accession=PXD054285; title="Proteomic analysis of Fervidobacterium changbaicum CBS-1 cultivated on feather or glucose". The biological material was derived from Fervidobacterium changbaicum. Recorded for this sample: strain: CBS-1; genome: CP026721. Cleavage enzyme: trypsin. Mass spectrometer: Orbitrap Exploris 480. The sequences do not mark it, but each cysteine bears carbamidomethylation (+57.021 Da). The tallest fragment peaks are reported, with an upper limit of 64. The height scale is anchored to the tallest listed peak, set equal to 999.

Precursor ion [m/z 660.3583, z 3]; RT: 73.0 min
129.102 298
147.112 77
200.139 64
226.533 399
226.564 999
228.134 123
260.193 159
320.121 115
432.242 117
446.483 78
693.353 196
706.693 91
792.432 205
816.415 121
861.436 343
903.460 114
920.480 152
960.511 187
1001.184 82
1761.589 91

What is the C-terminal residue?
It is lysine (K).

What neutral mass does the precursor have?
Taking the proton mass 1.00728 off the m/z and then multiplying by 3 gives 1978.053 Da.

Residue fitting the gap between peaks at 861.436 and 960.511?
That is a gap of 99.075, so it matches valine (V) (residue mass 99.068).

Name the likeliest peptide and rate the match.
AKYGVQVDVVQVNFGDIK (confidence 99%)

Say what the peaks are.
861.44 is b8; 129.10 is y1-H2O; 792.43 is y7; 693.35 is y6; 960.51 is b9; 260.19 is y2; 920.48 is y8; 228.13 is internal VQ; 432.24 is y4; 320.12 is internal FGD; 903.46 is y8-NH3; 147.11 is y1; 200.14 is b2

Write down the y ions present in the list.
y1, y2, y4, y6, y7 and y8.